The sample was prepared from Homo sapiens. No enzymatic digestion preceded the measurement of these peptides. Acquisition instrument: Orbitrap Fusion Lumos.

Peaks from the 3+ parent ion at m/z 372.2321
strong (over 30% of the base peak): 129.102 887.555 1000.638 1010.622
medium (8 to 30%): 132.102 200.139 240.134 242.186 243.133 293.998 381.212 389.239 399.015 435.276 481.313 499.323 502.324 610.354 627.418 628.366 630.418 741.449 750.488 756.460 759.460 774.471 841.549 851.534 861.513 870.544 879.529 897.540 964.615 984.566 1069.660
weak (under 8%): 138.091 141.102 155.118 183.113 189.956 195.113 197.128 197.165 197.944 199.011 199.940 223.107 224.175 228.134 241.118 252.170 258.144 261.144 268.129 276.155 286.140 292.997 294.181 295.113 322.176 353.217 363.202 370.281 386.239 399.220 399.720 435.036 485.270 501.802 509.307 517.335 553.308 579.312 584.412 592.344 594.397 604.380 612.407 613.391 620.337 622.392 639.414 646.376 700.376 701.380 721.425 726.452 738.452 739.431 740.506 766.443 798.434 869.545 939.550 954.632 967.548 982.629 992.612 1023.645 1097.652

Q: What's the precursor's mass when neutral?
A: Neutral mass = 3 × (m/z − 1.00728) = 1113.674 Da.

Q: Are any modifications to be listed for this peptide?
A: No, none to report.

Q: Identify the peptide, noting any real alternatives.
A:
#1 NLKEKIKEL [near certain]

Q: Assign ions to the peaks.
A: [(132.102, "y(1)+"), (200.139, "a(2)+"), (228.134, "b(2)+"), (243.133, "y(2)-H2O+"), (261.144, "y(2)+"), (370.281, "int(KIK)"), (386.239, "int(KEK)"), (389.239, "y(3)+"), (435.276, "y(7)-H2O++"), (485.270, "b(4)+"), (499.323, "int(LKEK)"), (502.324, "y(4)+"), (612.407, "y(5)-H2O+"), (613.391, "y(5)-NH3+"), (630.418, "y(5)+"), (726.452, "b(6)+"), (741.449, "y(6)-H2O+"), (759.460, "y(6)+"), (869.545, "y(7)-H2O+"), (887.555, "y(7)+"), (982.629, "y(8)-H2O+"), (1000.638, "y(8)+")]